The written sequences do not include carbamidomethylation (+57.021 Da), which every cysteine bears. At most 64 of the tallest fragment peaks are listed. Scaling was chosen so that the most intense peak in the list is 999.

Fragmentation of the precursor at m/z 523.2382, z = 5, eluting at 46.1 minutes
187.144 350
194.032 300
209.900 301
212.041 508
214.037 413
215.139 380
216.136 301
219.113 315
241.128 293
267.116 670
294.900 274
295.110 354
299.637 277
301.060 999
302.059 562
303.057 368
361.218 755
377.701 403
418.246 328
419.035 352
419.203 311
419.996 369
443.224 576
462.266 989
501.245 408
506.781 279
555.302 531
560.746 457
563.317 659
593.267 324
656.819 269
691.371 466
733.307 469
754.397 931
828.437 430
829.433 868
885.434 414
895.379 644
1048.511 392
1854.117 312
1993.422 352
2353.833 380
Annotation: y3 (418.246) | y4 (555.302) | y6 (754.397) | y6++ (377.701) | y7 (885.434) | y7++ (443.224) | y8 (1048.511) | b4 (501.245) | b7 (895.379) | b9++ (560.746) | b13++ (733.307) | b2-NH3 (241.128)
First choice: TRQDCPHPQCGAGVYMAQHKDR (prob. 90%)
PTMs: only the fixed ones
Calculated monoisotopic mass: 2611.1591 Da
Explained intensity: 30%
Bonds covered: 9 of 21
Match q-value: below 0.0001
Measured neutral mass: 2611.155 Da
Residues the ladder does not order: T1-D4, C5-H7, P8-Q9, C10-G13, A17-Q18, K20-R22

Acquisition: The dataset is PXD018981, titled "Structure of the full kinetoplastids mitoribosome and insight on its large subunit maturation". Species in the dataset: Leishmania tarentolae and Trypanosoma cruzi cruzi. Enzymatic digestion was performed using trypsin. The fragmentation method was HCD, and the measurements were made on Q Exactive.